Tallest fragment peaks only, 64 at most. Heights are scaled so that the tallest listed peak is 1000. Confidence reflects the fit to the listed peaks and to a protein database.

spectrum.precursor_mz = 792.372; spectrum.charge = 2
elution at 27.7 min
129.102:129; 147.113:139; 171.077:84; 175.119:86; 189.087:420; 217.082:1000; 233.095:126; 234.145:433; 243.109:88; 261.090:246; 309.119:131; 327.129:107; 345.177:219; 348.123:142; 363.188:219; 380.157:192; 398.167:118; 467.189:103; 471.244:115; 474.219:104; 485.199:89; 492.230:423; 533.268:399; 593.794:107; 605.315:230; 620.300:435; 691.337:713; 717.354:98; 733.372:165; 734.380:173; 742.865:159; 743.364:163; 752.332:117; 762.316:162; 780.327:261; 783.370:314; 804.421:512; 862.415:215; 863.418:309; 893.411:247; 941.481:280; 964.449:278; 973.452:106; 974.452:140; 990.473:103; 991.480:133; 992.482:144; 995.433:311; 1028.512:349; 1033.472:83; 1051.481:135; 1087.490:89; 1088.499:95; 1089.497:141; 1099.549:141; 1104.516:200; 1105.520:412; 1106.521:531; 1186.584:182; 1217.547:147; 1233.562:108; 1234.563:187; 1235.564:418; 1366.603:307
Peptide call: (-17.03)-QAGSASASHLASPSSSR (99%)
Chemical formula: C63H102N22O26 | Calculated mass: 1582.7336 Da | Share of listed intensity explained: 44% | Bonds covered: 11 of 16 | Organism: Mus musculus
Ions assigned: 175.119 (y1), 533.268 (y5), 620.300 (y6), 691.337 (y7), 804.421 (y8), 941.481 (y9), 471.244 (y9^2), 1028.512 (y10), 1099.549 (y11), 1186.584 (y12), 593.794 (y12^2), 327.129 (b4), 398.167 (b5), 485.199 (b6), 780.327 (b9), 893.411 (b10), 964.449 (b11), 1051.481 (b12), 1235.564 (b14), 309.119 (b4-18), 380.157 (b5-18), 467.189 (b6-18), 762.316 (b9-18), 474.219 (b11-17^2), 1033.472 (b12-18), 1217.547 (b14-18), 752.332 (a9), 783.370 (precursor-18^2)
Likely interfering peptide: SEMENQEQIEESK, 2+, precursor 790.84. Ions: 147.113 (y1), 217.082 (b2), 234.145 (y2), 348.123 (b3), 363.188 (y3), 492.230 (y4), 605.315 (y5), 733.372 (y6), 862.415 (y7), 990.473 (y8), 1104.516 (y9), 1233.562 (y10)

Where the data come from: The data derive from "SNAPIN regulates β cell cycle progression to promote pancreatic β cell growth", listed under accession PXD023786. Sample organism: Mus musculus. Experimental condition: strain: Min6; material: pancreatic beta cell line cells; treatment: anti-Flag pull-down; extract: Flag immunoprecipitation eluate. Digest: trypsin. Mass spectrometer Orbitrap Fusion Lumos, fragmentation HCD.